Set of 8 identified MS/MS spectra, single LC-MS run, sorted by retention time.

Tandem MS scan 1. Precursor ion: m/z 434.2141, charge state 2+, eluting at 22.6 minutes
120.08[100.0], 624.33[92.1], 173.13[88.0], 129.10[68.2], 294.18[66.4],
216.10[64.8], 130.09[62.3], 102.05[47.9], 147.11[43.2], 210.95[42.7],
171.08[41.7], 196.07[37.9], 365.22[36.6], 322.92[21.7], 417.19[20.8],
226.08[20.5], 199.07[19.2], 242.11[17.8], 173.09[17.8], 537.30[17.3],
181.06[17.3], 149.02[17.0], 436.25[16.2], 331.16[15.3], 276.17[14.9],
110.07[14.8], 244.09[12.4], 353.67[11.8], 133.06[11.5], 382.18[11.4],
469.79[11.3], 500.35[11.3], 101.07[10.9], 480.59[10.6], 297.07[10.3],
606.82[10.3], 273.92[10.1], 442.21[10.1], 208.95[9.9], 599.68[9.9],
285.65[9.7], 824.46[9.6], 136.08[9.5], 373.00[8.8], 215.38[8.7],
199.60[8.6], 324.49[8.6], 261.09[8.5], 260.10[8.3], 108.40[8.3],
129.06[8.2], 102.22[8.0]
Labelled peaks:
m/z 147.11: y1 +K
m/z 294.18: y2 +F
m/z 365.22: y3 +A
m/z 436.25: y4 +A
m/z 537.30: y5 +T
m/z 624.33: y6 +S
m/z 244.09: b2 +NE
m/z 129.10: y1-18
m/z 130.09: y1-17
m/z 276.17: y2-18
m/z 226.08: b2-18
m/z 216.10: a2
m/z 173.09: int(TA)
m/z 331.16: int(STAA)
m/z 102.05: E immonium
m/z 120.08: F immonium
Candidate: NESTAAFK (confidence 99%)
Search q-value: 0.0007

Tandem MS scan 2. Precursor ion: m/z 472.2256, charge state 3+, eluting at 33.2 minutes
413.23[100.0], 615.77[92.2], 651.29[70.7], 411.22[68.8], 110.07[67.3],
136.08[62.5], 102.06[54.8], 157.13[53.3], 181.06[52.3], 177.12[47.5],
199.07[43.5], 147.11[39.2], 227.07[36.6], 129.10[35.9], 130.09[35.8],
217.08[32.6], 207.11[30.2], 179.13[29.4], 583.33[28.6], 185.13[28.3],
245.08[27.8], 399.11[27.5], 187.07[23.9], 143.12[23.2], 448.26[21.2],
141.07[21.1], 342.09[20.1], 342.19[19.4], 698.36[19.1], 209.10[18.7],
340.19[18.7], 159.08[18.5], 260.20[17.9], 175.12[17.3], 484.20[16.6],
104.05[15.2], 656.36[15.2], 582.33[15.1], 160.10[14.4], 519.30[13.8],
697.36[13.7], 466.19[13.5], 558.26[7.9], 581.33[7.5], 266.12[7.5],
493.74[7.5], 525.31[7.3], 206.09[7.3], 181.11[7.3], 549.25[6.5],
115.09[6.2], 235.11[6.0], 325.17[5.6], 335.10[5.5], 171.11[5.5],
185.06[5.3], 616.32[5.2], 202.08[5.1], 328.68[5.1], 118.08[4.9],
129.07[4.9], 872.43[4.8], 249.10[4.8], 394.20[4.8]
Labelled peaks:
m/z 147.11: y1 +K
m/z 260.20: y2 +L
m/z 448.26: y4 +GM
m/z 519.30: y5 +A
m/z 656.36: y6 +H
m/z 328.68: y6^2
m/z 872.43: y8 +SE
m/z 493.74: y9^2 +N
m/z 558.26: y10^2 +E
m/z 615.77: y11^2 +D
m/z 651.29: y12^2 +A
m/z 185.13: b2 +IA
m/z 129.10: y1-18
m/z 130.09: y1-17
m/z 549.25: y10-18^2
m/z 157.13: a2
m/z 266.12: int(HAG)
m/z 102.06: E immonium
m/z 104.05: M immonium
m/z 110.07: H immonium
Candidate: IADENSEHAGMLK (confidence 99%)
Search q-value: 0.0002
Protein's organism: Brugia malayi

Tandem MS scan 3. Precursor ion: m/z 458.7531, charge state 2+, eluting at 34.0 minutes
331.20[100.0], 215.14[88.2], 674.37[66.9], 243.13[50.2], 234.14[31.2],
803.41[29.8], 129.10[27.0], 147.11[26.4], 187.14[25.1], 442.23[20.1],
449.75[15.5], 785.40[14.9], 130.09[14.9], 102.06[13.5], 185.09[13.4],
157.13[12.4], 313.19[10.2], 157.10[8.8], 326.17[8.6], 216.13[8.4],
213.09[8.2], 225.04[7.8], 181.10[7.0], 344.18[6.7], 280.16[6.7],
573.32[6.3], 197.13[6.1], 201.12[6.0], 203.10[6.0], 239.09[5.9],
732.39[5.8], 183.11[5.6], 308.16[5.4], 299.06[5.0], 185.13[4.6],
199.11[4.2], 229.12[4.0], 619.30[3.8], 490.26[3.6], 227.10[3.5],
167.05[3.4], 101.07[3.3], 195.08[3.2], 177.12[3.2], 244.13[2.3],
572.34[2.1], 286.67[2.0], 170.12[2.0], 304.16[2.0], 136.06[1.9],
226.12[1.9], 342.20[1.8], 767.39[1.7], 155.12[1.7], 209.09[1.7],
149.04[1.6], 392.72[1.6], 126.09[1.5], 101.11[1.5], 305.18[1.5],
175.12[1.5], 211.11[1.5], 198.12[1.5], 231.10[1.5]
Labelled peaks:
m/z 147.11: y1 +K
m/z 234.14: y2 +S
m/z 331.20: y3 +P
m/z 573.32: y5 +LE
m/z 674.37: y6 +T
m/z 803.41: y7 +E
m/z 243.13: b2 +IE
m/z 344.18: b3 +T
m/z 129.10: y1-18
m/z 130.09: y1-17
m/z 216.13: y2-18
m/z 313.19: y3-18
m/z 442.23: y4-18
m/z 785.40: y7-18
m/z 326.17: b3-18
m/z 215.14: a2
m/z 449.75: prec-18^2
m/z 157.10: int(PS-28)
m/z 185.09: int(PS)
m/z 199.11: int(EP-28)
m/z 203.10: int(ET-28)
m/z 209.09: int(EP-18)
m/z 213.09: int(ET-18)
m/z 227.10: int(EP)
m/z 231.10: int(ET)
m/z 101.11: K immonium
m/z 102.06: E immonium
Candidate: IETLEPSK (confidence 99%)
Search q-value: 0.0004

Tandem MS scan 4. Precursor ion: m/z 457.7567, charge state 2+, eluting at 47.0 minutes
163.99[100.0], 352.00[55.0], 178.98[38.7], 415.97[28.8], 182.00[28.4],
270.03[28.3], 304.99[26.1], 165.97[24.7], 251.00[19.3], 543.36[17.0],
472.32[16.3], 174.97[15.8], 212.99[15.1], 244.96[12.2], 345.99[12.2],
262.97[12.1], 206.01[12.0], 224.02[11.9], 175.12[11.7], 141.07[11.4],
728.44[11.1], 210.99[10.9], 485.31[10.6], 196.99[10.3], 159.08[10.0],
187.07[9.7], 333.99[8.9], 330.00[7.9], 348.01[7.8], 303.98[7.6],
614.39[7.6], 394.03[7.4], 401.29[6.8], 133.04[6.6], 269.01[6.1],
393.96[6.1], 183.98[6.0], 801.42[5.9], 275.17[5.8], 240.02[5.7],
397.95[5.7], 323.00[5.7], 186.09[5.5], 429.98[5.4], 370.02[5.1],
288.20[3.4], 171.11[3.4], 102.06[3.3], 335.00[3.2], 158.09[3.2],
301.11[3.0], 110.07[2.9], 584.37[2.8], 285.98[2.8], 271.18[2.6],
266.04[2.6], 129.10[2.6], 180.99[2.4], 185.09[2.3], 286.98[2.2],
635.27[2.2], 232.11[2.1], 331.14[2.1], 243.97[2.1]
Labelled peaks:
m/z 175.12: y1 +R
m/z 288.20: y2 +L
m/z 401.29: y3 +L
m/z 472.32: y4 +A
m/z 543.36: y5 +A
m/z 614.39: y6 +A
m/z 728.44: y7 +N
m/z 187.07: b2 +GE
m/z 301.11: b3 +N
m/z 158.09: y1-17
m/z 271.18: y2-17
m/z 159.08: a2
m/z 102.06: E immonium
Candidate: GENAAALLR (confidence 90%)
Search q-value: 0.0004

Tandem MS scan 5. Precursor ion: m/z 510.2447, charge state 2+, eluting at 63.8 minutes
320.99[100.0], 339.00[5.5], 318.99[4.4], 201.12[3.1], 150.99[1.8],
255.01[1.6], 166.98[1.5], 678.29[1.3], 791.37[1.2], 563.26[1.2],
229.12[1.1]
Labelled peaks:
m/z 563.26: y5
m/z 678.29: y6 +D
m/z 791.37: y7 +I
m/z 229.12: b2 +DI
m/z 201.12: a2
Candidate: DIIDMAADR (confidence 90%)
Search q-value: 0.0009
Protein's organism: Brugia malayi

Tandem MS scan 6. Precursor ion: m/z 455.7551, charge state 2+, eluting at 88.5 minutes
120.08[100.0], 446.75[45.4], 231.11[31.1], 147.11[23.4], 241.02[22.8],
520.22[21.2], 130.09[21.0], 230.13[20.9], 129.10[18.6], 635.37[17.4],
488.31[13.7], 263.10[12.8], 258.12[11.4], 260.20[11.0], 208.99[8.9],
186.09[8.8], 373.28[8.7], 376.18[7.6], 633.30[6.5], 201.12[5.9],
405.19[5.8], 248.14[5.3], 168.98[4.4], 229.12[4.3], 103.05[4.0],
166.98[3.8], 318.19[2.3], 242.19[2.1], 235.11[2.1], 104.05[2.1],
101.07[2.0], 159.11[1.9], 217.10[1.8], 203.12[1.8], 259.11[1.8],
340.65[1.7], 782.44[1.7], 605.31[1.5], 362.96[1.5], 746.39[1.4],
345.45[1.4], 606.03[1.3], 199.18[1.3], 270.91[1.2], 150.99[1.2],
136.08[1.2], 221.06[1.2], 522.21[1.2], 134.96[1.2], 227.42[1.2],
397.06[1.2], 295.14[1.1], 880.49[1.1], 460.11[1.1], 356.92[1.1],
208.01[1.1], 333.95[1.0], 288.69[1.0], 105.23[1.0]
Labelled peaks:
m/z 147.11: y1 +K
m/z 260.20: y2 +L
m/z 373.28: y3 +L
m/z 488.31: y4 +D
m/z 635.37: y5 +F
m/z 318.19: y5^2
m/z 782.44: y6 +F
m/z 129.10: y1-18
m/z 130.09: y1-17
m/z 242.19: y2-18
m/z 258.12: b2-18
m/z 259.11: b2-17
m/z 405.19: b3-18
m/z 520.22: b4-18
m/z 633.30: b5-18
m/z 746.39: b6-18
m/z 101.07: a1
m/z 248.14: a2
m/z 446.75: prec-18^2
m/z 201.12: int(DL-28)
m/z 229.12: int(DL)
m/z 235.11: int(FD-28)
m/z 263.10: int(FD)
m/z 295.14: int(FF)
m/z 376.18: int(FDL)
m/z 120.08: F immonium
Candidate: QFFDLLK (confidence 99%)
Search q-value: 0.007

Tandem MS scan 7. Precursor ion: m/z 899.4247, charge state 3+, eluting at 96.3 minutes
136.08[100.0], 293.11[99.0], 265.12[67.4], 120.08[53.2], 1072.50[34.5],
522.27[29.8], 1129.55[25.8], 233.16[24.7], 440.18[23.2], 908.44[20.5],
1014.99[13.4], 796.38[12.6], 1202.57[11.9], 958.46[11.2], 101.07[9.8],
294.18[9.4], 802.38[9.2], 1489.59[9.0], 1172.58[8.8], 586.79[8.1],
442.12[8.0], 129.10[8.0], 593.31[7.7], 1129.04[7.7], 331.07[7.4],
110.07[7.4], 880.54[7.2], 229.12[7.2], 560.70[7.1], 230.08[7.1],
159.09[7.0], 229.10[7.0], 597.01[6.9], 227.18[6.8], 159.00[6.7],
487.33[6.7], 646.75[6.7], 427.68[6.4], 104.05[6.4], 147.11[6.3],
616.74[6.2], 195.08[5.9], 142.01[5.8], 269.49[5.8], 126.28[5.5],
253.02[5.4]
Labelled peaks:
m/z 147.11: y1 +K
m/z 294.18: y2 +F
m/z 522.27: y4 +PM
m/z 593.31: y5 +A
m/z 958.46: y8 +NHN
m/z 1172.58: y10 +LT
m/z 586.79: y10^2
m/z 1014.99: y18^2
m/z 1072.50: y19^2 +D
m/z 1129.04: y20^2 +I
m/z 1202.57: y21^2 +F
m/z 293.11: b2 +YE
m/z 440.18: b3 +F
m/z 129.10: y1-18
m/z 265.12: a2
m/z 227.18: int(LI)
m/z 229.10: int(PM)
m/z 229.12: int(ID)
m/z 230.08: int(DN)
m/z 104.05: M immonium
m/z 110.07: H immonium
m/z 120.08: F immonium
m/z 136.08: Y immonium
Candidate: YEFIDNNDDTALILTNHNAPMFK (confidence 90%)
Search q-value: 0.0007
Protein's organism: Brugia malayi

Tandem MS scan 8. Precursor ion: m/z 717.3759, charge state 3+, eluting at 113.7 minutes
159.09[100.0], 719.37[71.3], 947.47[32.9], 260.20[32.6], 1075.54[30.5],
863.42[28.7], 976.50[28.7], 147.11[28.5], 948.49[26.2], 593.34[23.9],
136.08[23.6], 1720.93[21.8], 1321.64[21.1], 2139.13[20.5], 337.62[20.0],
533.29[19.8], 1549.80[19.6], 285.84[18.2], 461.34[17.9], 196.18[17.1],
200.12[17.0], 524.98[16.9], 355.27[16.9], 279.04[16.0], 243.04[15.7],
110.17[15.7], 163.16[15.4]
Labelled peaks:
m/z 147.11: y1 +K
m/z 260.20: y2 +L
m/z 533.29: y5 +SGE
m/z 719.37: y6 +W
m/z 947.47: y8 +DL
m/z 1075.54: y9 +Q
m/z 863.42: b9
m/z 976.50: b10 +L
m/z 136.08: Y immonium
m/z 159.09: W immonium
Candidate: IGLTNSGGYLVQDLWSGELK (confidence 90%)
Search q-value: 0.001
Protein's organism: Brugia malayi

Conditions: Organism of origin: Brugia malayi. Worm lysis in SDS/DTT, FASP trypsin digestion, optional Fbs1-GYR N-glycopeptide enrichment, PNGase F deglycosylation in 18O water; nanoLC C18 (Aurora 25 cm) 180 min gradient, Q Exactive, top-10 stepped-energy HCD, technical triplicates. Sample details: material: whole worms; time: adult female; treatment: PNGase F deglycosylation in 18O water; extract: total tryptic peptides (no enrichment). The enzyme used for digestion was trypsin. The mass spectrometer used was Q Exactive, with HCD as the fragmentation method.